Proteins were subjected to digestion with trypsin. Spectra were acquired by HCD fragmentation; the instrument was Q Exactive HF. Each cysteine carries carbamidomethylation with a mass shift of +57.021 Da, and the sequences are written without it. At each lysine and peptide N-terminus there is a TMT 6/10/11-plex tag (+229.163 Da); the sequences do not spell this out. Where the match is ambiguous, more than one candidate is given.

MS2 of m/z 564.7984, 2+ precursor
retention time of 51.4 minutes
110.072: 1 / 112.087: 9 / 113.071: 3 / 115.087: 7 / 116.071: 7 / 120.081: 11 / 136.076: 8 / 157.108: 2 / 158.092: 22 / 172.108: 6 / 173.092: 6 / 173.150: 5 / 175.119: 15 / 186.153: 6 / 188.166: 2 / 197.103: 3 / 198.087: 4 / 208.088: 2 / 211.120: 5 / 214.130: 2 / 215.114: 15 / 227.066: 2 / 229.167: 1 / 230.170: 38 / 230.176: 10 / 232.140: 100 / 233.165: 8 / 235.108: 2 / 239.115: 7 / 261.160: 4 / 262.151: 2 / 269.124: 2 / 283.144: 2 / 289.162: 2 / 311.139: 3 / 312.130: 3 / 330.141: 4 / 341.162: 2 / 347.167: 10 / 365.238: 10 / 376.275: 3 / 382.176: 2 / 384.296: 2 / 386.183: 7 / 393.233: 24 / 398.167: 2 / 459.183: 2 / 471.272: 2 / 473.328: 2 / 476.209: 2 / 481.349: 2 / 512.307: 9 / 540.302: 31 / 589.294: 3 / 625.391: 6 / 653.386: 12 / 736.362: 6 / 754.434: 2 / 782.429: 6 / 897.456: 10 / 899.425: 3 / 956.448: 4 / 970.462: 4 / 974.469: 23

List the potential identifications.
1) YFIEDGR | 99%

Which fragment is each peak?
112.087 imm. R-NH3, 120.081 imm. F, 136.076 imm. Y, 157.108 y1-H2O, 158.092 y1-NH3, 175.119 y1, 214.130 y2-H2O, 215.114 y2-NH3, 230.170 whole tag, 232.140 y2, 233.165 int FI-CO, 261.160 int FI, 330.141 y3-NH3, 347.167 y3, 365.238 a1, 393.233 b1, 459.183 y4-NH3, 476.209 y4, 512.307 a2, 540.302 b2, 589.294 y5, 625.391 a3, 653.386 b3, 736.362 y6, 754.434 a4, 782.429 b4, 897.456 b5

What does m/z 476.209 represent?
The ion y4 gives the peak at m/z 476.209; it corresponds to the last 4 residues (EDGR), charge 1+.

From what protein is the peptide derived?
Neural cell adhesion molecule L1 (L1CAM, P32004), residues 569 to 575.

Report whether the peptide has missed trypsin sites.
Zero.